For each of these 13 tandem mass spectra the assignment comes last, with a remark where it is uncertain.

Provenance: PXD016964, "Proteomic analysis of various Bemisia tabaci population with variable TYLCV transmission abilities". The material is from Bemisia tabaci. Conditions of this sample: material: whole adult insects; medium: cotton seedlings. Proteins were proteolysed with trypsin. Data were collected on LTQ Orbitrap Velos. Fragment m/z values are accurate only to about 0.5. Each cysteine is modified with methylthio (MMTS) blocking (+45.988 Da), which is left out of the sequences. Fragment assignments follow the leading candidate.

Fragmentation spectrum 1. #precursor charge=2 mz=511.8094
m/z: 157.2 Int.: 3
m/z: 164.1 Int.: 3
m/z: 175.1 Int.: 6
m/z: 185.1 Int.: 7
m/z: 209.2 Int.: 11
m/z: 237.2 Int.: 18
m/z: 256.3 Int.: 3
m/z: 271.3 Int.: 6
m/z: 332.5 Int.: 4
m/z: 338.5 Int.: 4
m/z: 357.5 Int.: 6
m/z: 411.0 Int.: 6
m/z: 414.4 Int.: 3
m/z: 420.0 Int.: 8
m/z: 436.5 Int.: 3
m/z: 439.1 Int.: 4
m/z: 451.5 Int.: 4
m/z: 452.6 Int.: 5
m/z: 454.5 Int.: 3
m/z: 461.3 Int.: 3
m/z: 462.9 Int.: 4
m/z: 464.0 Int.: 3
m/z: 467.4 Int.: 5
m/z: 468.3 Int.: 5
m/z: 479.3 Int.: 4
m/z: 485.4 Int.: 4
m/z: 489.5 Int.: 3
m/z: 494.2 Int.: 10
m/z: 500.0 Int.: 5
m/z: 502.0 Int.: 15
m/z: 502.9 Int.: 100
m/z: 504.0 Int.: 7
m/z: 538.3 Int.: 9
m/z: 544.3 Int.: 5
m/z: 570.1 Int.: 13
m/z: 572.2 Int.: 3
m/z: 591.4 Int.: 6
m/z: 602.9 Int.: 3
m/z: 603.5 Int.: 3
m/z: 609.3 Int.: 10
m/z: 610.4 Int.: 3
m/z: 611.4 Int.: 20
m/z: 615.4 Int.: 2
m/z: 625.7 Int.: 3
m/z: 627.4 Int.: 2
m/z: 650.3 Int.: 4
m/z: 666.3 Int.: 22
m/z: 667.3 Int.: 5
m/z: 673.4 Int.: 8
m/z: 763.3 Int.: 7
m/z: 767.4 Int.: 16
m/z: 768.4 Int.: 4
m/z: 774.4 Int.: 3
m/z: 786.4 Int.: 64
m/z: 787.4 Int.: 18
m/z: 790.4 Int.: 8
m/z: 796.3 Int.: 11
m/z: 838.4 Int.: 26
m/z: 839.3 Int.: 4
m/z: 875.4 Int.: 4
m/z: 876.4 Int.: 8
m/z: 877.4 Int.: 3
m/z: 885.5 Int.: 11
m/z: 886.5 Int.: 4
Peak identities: 544.3 (y4), 673.4 (y5), 786.4 (y6), 237.2 (b2), 479.3 (b4), 763.3 (b6), 876.4 (b7), 461.3 (b4-H2O), 209.2 (a2), 502.9 (prec-H2O(2+)), 787.4 (y6 iso1), 877.4 (b7 iso1)
Ranked matches:
- VHLEQRLK - 0.70

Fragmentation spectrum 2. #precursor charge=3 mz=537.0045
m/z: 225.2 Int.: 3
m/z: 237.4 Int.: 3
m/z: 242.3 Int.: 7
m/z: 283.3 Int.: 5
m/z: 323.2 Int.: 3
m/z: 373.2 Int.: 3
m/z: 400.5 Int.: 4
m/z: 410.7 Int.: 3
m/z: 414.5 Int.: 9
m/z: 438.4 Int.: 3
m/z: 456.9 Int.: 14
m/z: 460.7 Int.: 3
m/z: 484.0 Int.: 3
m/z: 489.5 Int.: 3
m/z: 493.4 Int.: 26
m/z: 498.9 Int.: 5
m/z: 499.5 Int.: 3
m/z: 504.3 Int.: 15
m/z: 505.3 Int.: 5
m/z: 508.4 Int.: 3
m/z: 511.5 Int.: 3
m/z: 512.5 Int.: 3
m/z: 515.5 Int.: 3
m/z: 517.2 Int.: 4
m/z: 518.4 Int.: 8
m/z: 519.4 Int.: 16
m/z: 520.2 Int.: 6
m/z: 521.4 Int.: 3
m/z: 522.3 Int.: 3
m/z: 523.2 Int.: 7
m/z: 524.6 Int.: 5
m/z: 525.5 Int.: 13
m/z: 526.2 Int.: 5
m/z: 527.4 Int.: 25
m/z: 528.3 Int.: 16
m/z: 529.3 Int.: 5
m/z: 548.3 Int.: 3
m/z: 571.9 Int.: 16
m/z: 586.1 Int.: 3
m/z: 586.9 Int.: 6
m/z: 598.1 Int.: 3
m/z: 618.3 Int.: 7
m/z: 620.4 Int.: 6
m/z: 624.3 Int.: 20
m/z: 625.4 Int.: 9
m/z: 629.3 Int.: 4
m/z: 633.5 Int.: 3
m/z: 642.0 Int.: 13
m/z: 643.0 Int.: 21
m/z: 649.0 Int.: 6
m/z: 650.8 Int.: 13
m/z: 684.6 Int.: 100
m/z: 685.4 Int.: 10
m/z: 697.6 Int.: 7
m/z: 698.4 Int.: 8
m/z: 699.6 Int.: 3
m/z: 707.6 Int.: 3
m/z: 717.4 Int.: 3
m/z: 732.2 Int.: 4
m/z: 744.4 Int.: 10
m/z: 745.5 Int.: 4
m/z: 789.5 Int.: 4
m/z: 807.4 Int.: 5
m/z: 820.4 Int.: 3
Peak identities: -
Ranked matches: none found

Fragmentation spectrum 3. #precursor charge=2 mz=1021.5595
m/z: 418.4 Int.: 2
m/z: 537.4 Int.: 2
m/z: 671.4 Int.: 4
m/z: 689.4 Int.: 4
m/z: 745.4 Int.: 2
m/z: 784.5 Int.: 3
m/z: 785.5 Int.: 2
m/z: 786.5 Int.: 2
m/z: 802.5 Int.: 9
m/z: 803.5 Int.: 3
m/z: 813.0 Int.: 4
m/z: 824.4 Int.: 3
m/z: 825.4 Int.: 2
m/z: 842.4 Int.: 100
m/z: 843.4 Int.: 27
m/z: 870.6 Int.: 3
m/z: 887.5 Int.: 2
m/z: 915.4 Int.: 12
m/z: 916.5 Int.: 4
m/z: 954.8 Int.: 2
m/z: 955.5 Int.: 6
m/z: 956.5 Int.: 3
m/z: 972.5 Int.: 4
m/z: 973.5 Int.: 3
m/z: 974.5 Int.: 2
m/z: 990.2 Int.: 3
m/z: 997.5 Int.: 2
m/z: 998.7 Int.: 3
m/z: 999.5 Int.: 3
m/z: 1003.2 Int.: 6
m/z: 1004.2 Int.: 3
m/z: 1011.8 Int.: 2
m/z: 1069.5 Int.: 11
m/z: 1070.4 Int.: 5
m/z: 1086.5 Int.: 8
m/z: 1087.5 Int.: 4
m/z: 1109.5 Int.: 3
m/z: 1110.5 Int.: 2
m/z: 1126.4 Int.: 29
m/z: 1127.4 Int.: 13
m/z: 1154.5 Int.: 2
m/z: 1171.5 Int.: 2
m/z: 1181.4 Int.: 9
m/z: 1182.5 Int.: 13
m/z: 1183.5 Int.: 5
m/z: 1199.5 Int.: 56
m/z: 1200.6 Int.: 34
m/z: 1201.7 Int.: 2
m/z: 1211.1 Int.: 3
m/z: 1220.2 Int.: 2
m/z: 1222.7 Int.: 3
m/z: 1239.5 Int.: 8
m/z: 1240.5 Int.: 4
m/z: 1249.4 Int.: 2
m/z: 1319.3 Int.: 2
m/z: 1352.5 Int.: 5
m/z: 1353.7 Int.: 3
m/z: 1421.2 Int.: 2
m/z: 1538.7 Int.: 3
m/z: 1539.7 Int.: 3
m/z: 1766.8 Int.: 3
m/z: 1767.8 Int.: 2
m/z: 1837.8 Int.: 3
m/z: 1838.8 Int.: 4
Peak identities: -
Ranked matches: no confident match

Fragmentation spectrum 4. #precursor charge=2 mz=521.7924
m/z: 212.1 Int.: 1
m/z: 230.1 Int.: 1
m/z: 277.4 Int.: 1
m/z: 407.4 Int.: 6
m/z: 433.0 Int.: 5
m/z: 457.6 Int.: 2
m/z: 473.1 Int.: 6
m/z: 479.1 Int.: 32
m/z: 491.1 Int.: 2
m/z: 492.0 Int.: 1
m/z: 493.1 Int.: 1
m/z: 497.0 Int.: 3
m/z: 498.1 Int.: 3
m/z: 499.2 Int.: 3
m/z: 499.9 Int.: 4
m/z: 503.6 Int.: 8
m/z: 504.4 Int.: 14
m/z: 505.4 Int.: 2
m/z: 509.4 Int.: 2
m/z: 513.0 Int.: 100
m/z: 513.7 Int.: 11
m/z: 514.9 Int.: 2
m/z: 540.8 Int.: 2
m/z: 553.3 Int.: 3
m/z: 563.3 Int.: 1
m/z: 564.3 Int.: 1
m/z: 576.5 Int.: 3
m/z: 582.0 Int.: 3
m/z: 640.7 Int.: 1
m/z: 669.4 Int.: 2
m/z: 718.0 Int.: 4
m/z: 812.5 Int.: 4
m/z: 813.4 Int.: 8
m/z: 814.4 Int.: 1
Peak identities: -
Ranked matches: unidentified

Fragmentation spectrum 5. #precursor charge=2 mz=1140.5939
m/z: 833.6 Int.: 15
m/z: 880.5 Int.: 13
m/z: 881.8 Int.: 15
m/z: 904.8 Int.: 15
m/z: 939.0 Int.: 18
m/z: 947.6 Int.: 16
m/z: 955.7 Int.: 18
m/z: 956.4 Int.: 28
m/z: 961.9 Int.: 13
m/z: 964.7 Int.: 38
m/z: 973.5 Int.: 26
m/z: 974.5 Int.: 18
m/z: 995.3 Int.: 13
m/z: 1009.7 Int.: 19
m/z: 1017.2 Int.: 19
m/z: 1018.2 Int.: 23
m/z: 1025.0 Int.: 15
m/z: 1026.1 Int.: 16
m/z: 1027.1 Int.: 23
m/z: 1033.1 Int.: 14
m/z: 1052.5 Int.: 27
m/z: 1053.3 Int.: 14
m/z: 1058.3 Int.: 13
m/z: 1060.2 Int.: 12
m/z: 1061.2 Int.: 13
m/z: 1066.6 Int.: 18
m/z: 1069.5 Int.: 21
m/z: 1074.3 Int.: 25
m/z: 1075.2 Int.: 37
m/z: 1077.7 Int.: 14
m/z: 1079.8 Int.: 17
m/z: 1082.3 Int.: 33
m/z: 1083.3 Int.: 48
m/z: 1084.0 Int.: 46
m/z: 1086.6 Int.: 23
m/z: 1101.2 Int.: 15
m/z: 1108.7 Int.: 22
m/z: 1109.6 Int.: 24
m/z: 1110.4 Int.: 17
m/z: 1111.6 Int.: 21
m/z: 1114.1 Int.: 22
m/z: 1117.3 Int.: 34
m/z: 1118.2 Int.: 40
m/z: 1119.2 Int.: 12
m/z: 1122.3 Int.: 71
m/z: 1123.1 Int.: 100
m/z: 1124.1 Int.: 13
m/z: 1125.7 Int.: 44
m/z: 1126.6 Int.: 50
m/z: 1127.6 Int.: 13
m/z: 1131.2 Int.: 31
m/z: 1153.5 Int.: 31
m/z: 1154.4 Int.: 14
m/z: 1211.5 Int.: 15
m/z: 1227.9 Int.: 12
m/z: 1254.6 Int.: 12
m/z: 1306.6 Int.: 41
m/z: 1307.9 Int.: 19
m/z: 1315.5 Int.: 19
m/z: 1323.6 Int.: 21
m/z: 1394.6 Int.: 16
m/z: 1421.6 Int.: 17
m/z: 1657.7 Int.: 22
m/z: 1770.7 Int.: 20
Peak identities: 880.5 (y8), 995.3 (y9), 1052.5 (y10), 1153.5 (y11), 1323.6 (y13), 1394.6 (y14), 1657.7 (y16), 1770.7 (y17), 1109.6 (b11-H2O), 1211.5 (b12-NH3), 1131.2 (prec-H2O(2+)), 1110.4 (b11-H2O iso1), 1154.4 (y11 iso1)
Ranked matches:
- VPSIIINCAGITGDSFLVDATK - 0.75

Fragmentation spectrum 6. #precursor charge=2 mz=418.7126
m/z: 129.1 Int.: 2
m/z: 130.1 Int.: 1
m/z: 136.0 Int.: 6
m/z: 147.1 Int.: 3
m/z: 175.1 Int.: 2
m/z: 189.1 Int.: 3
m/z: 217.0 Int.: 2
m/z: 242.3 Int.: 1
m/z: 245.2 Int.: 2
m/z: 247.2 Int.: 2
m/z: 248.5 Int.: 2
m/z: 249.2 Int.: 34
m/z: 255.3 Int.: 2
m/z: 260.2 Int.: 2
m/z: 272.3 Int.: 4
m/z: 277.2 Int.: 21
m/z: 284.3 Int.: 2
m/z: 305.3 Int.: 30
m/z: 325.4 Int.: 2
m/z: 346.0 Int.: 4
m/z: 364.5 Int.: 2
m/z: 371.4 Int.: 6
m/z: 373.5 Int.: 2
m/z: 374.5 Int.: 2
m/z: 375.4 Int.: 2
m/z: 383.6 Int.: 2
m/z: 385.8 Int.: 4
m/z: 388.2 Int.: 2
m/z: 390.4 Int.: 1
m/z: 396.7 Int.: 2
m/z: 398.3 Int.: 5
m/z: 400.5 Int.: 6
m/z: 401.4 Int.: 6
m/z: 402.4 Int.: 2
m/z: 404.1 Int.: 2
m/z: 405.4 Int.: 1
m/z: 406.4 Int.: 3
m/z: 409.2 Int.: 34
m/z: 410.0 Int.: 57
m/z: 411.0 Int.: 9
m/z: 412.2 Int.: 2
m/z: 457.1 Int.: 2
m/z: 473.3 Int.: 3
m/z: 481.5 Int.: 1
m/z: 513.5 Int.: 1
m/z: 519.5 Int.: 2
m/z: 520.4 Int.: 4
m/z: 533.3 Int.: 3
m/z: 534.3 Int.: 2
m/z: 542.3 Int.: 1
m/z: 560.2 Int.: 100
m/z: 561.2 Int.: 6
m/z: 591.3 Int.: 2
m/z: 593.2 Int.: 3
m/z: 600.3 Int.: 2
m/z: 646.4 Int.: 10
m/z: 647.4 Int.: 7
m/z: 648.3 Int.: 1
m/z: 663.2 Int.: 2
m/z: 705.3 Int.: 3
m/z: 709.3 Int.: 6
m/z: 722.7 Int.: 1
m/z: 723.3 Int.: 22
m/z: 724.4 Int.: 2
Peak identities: -
Ranked matches: unassigned

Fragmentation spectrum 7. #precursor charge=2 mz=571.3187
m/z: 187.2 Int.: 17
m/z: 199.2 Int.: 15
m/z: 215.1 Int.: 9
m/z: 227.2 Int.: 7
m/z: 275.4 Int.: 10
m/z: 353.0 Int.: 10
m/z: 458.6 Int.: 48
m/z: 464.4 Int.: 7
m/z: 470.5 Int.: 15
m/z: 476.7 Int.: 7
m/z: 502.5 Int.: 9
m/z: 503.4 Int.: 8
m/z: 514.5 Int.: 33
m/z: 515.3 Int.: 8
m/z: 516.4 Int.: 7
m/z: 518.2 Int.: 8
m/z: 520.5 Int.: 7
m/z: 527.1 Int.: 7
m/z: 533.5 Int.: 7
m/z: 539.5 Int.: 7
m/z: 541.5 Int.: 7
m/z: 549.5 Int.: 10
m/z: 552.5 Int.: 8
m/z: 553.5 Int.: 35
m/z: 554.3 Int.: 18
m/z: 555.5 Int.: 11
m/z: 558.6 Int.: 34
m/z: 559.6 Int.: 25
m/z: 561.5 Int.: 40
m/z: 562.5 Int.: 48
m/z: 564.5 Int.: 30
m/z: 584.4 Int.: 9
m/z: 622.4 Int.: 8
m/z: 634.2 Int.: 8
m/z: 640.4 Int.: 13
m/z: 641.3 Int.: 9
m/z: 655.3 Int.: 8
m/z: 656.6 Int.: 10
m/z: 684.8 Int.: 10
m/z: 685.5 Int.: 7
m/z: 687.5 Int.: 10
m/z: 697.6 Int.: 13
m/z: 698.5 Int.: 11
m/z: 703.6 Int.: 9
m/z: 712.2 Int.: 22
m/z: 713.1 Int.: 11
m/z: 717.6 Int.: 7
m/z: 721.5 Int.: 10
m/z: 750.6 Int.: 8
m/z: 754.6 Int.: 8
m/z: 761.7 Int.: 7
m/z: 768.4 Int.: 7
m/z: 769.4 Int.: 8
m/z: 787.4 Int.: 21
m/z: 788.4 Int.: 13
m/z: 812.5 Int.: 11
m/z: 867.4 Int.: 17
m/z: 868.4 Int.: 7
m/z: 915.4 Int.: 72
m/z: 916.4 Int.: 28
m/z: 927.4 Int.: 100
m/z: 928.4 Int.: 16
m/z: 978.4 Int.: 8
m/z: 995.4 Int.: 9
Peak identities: 275.4 (y2), 553.5 (y4), 640.4 (y5), 787.4 (y6), 915.4 (y8), 458.6 (y8(2+)), 227.2 (b2), 502.5 (b5), 867.4 (b8), 995.4 (b9), 622.4 (y5-H2O), 769.4 (y6-H2O), 199.2 (a2), 562.5 (prec-H2O(2+)), 788.4 (y6 iso1), 868.4 (b8 iso1), 916.4 (y8 iso1)
Ranked matches:
- LIGAFSYDKK - 0.90
Mass error: +4.3 ppm | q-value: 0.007 | Protein match: Moesin/ezrin/radixin homolog 1 (BEMITA_LOCUS9618, A0A9P0AFY3)

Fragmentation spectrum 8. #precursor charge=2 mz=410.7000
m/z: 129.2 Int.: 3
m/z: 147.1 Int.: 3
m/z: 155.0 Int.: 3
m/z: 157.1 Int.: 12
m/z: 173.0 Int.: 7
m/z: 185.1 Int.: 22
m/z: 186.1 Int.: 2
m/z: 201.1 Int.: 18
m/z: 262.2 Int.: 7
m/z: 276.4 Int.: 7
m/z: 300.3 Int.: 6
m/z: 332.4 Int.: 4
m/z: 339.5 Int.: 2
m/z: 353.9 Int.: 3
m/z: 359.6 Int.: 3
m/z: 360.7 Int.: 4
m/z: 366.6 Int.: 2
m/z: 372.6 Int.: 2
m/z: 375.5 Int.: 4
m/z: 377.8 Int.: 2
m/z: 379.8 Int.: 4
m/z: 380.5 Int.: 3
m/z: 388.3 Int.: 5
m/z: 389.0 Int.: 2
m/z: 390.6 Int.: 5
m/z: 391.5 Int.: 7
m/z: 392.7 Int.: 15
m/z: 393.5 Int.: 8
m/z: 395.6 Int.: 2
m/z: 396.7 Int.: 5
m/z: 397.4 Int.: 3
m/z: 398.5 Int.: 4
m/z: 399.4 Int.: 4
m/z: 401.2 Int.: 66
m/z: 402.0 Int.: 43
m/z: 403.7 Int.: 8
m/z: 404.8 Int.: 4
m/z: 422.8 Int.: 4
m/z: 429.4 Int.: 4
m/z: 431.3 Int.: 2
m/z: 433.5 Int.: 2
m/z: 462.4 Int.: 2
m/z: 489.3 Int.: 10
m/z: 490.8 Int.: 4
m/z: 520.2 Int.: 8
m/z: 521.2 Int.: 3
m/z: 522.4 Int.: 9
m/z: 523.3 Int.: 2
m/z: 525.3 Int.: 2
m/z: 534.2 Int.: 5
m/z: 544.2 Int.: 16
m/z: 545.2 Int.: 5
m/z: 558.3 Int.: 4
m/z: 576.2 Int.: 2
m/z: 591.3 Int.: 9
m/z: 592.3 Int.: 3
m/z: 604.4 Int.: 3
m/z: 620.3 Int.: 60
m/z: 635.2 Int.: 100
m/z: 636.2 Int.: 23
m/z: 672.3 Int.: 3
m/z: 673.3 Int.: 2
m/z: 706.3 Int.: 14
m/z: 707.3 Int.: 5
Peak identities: 147.1 (y1), 489.3 (y4), 620.3 (y5), 201.1 (b2), 431.3 (b4), 129.2 (y1-H2O), 173.0 (a2), 401.2 (prec-H2O(2+))
Ranked matches:
- AEMVNEK - 0.80

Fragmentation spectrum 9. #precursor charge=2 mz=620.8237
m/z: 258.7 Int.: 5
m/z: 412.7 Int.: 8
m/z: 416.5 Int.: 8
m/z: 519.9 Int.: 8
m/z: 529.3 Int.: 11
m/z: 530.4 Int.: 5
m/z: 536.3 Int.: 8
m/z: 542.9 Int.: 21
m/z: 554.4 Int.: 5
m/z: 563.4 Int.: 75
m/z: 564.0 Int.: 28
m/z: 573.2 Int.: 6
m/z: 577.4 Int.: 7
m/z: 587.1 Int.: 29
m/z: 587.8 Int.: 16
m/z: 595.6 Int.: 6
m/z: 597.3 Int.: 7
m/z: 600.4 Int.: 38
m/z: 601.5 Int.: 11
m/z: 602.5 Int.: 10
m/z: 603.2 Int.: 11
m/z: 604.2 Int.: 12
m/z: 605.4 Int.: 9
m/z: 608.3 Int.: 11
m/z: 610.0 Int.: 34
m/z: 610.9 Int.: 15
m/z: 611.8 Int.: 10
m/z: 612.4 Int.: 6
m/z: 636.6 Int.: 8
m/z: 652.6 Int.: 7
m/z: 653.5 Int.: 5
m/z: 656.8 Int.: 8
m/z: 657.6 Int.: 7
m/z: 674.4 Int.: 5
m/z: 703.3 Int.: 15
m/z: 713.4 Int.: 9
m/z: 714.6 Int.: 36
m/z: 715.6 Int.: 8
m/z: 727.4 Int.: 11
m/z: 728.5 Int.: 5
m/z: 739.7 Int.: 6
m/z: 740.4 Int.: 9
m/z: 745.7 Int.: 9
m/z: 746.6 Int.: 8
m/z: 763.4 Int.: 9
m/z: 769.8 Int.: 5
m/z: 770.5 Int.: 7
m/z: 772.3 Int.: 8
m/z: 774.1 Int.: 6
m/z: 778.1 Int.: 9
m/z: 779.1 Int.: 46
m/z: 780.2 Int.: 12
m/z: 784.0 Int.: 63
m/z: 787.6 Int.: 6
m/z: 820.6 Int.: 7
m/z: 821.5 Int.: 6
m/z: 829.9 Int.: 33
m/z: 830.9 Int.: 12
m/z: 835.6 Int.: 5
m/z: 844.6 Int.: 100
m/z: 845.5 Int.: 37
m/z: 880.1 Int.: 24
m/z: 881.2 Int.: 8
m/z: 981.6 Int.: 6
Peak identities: -
Ranked matches: unassigned

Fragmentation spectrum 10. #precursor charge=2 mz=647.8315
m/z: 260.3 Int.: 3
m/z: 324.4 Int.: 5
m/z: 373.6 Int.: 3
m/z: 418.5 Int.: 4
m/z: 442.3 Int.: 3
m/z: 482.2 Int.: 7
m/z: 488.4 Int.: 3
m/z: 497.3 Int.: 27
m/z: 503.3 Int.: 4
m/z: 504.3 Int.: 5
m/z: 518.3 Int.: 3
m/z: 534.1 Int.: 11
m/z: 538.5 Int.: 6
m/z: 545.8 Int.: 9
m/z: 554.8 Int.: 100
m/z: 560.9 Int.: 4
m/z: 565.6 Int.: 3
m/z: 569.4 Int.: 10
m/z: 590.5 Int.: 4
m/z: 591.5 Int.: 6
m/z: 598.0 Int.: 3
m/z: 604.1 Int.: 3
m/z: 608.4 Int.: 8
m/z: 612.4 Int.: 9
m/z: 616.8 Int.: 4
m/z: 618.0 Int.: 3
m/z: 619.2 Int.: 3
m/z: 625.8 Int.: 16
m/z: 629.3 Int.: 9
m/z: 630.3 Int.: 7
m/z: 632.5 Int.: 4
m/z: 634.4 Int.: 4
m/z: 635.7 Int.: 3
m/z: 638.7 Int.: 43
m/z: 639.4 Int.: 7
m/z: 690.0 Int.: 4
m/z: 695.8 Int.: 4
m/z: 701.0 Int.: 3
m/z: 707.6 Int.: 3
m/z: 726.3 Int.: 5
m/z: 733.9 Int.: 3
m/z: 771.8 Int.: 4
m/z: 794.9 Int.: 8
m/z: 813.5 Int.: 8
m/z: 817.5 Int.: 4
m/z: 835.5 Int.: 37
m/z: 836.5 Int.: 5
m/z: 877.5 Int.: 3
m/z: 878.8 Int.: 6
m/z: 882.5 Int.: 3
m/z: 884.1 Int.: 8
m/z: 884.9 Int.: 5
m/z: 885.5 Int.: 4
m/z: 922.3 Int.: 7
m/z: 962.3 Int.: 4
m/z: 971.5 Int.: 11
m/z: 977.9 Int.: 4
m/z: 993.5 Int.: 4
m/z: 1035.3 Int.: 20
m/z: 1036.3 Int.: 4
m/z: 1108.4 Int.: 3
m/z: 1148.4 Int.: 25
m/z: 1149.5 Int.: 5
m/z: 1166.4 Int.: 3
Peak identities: -
Ranked matches: no peptide assigned

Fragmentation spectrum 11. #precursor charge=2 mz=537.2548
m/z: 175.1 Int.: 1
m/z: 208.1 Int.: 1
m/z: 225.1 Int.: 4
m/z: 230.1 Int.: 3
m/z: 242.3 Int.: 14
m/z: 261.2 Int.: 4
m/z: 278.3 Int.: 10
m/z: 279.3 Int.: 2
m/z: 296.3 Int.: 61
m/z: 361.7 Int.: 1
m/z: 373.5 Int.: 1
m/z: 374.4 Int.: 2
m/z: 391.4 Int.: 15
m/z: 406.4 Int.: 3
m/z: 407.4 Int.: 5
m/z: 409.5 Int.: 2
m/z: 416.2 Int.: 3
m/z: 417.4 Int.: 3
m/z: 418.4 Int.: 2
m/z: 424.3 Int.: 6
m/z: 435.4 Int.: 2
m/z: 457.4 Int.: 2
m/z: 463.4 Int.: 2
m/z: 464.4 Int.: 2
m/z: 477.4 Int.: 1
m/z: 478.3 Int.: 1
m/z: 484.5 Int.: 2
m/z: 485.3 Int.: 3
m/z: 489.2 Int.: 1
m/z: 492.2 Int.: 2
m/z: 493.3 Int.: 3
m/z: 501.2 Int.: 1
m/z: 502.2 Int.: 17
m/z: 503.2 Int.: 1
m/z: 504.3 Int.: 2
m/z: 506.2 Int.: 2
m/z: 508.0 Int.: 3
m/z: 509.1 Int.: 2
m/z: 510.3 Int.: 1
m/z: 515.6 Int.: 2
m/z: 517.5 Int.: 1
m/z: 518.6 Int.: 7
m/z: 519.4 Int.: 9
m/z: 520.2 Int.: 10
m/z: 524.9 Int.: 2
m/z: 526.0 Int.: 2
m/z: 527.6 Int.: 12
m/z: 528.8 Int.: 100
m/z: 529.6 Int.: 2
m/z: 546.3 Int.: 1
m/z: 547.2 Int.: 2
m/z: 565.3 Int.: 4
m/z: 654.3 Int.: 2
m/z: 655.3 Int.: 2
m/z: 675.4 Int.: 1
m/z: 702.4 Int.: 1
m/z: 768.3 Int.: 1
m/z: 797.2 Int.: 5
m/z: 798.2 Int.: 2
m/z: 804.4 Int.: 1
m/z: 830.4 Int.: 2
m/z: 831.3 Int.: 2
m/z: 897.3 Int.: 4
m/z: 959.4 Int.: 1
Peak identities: -
Ranked matches: unknown

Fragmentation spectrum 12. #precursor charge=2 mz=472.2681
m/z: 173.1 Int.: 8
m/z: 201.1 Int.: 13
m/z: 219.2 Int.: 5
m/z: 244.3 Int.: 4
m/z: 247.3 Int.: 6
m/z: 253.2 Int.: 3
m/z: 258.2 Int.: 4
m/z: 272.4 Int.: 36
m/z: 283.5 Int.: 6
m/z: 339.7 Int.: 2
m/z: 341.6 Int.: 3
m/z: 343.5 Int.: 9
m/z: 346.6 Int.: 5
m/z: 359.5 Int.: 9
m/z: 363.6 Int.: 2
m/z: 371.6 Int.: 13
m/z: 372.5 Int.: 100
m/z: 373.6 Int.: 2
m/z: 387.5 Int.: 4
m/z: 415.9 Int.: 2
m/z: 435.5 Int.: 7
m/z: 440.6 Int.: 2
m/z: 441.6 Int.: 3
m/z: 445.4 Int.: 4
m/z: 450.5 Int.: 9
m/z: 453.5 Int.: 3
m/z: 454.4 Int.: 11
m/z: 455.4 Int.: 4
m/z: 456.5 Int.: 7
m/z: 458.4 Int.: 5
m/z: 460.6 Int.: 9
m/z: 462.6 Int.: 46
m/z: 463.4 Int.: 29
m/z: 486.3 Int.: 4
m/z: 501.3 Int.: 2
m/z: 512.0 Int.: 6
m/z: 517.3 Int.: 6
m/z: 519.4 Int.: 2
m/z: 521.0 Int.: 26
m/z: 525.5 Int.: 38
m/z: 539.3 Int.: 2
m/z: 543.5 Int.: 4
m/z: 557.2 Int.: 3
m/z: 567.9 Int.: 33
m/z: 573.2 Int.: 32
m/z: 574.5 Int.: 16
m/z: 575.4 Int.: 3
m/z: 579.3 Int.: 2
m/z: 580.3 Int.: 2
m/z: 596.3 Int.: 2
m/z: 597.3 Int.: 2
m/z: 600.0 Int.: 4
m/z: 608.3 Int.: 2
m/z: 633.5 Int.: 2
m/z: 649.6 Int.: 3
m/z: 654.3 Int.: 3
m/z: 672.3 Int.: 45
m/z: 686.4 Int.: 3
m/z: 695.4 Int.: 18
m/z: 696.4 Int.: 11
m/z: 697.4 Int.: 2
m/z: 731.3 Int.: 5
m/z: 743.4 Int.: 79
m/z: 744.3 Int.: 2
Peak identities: 486.3 (y4), 573.2 (y5), 686.4 (y6), 743.4 (y7), 372.5 (y7(2+)), 201.1 (b2), 258.2 (b3), 557.2 (b6), 672.3 (b7), 539.3 (b6-H2O), 654.3 (b7-H2O), 173.1 (a2), 744.3 (y7 iso1)
Ranked matches:
- TVGISVDPR - 0.70

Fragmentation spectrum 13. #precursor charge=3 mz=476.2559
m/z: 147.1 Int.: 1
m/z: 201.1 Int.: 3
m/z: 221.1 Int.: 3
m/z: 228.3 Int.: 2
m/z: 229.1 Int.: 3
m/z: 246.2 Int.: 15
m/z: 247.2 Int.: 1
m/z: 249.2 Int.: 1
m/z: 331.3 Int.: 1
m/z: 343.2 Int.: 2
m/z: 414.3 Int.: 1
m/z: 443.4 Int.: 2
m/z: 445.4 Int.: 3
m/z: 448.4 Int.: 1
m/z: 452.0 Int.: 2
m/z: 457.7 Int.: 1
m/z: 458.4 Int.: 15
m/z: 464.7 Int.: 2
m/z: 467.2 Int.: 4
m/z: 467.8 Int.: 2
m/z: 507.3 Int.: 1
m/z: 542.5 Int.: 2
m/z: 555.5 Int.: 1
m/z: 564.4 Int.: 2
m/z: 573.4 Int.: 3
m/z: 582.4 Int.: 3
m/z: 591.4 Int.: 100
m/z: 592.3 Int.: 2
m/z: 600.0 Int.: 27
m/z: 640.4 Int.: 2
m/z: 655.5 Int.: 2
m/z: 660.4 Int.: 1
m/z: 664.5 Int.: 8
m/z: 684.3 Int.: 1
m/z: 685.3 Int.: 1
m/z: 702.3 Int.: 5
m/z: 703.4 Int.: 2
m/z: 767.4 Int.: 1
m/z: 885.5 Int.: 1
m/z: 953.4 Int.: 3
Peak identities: -
Ranked matches: no peptide assigned